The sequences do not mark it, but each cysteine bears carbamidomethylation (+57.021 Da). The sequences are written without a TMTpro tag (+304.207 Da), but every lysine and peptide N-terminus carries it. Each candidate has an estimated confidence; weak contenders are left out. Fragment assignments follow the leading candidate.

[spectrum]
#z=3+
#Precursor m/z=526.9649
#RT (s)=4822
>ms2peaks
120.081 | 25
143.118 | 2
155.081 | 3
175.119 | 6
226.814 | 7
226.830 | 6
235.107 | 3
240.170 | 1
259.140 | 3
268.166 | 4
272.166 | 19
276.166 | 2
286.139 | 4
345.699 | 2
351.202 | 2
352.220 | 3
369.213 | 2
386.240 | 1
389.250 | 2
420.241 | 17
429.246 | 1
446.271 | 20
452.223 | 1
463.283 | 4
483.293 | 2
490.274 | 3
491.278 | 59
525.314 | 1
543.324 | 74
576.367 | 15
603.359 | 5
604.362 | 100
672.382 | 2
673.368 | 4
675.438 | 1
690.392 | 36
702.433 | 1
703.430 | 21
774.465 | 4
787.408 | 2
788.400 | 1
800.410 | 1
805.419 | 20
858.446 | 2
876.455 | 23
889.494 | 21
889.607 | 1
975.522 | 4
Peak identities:
| m/z | ion |
|---|---|
| 175.119 | y1+ +R |
| 276.166 | y2+ +T |
| 389.250 | y3+ +L |
| 446.271 | y4+ +G |
| 543.324 | y5+ +P |
| 272.166 | y5++ |
| 690.392 | y6+ +F |
| 345.699 | y6++ |
| 805.419 | y7+ +D |
| 876.455 | y8+ +A |
| 975.522 | y9+ +V |
| 420.241 | b1+ +D |
| 491.278 | b2+ +A |
| 604.362 | b3+ +L |
| 703.430 | b4+ +V |
| 774.465 | b5+ +A |
| 889.494 | b6+ +D |
| 259.140 | y2-NH3+ |
| 429.246 | y4-NH3+ |
| 525.314 | y5-H2O+ |
| 672.382 | y6-H2O+ |
| 673.368 | y6-NH3+ |
| 787.408 | y7-H2O+ |
| 858.446 | y8-H2O+ |
| 463.283 | a2+ |
| 576.367 | a3+ |
| 675.438 | a4+ |
| 155.081 | internal-PG |
| 268.166 | internal-PGL |
| 286.139 | internal-VAD |
| 369.213 | internal-PGLT |
| 120.081 | imm F |
What it could be:
* DALVADFPGLTR [very high]
Modifications: only the fixed ones; Formula: C65[13C]7H116N16[15N]2O21; Monoisotopic mass: 1577.8738 Da; Error: -0.6 ppm; Matched intensity: 92%; Backbone bonds with an ion: 11 of 11; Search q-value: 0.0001; Order taken from the database: none

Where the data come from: Proteins were subjected to digestion with trypsin. Acquired on Orbitrap Fusion Lumos.